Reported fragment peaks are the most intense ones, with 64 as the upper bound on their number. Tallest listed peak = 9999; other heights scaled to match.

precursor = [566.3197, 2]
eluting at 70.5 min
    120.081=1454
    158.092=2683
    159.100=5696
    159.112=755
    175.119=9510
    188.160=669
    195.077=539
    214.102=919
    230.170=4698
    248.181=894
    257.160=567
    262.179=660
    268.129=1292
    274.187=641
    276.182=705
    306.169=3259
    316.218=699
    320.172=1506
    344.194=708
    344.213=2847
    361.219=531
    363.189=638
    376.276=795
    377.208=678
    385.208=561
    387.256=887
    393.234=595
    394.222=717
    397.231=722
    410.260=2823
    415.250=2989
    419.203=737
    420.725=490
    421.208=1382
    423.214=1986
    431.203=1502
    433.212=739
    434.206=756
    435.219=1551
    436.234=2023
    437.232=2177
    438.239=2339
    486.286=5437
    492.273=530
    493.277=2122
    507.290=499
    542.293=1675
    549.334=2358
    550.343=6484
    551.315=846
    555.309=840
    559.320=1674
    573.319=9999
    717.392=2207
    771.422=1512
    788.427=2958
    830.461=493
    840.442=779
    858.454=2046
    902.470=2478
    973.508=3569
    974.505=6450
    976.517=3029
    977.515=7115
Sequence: [TMT6plex]-NAASPTSVR
Certainty: high, 99%
Modifications: a TMT 6/10/11-plex tag on the N-terminus | Elemental formula: C44[13C]4H83N14[15N]O16 | Monoisotopic mass: 1130.6247 Da | Precursor error: +0.2 ppm | Bonds covered: 7 of 8 | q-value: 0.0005 | Species: Homo sapiens | Neutral mass: 1130.625 Da | Order taken from the database: P5-T6
Matched peaks:
m/z 175.119: y1
m/z 274.187: y2
m/z 361.219: y3
m/z 559.320: y5
m/z 717.392: y7
m/z 788.427: y8
m/z 344.213: b1
m/z 415.250: b2
m/z 486.286: b3
m/z 573.319: b4
m/z 771.422: b6
m/z 858.454: b7
m/z 158.092: y1-NH3
m/z 257.160: y2-NH3
m/z 344.194: y3-NH3
m/z 542.293: y5-NH3
m/z 555.309: b4-H2O
m/z 840.442: b7-H2O
m/z 316.218: a1
m/z 387.256: a2
m/z 830.461: a7
m/z 385.208: internal PTSV
m/z 230.170: whole tag

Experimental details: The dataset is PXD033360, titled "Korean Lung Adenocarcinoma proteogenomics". organism=Homo sapiens. Conditions of this sample: material: lung tissue; clinical group: never-smoker lung adenocarcinoma without EGFR or ALK alteration; extract: tryptic peptides, high-pH reversed-phase fraction, global proteome; fraction: 2. Protease: trypsin. Precursors were fragmented using HCD; instrument: Q Exactive.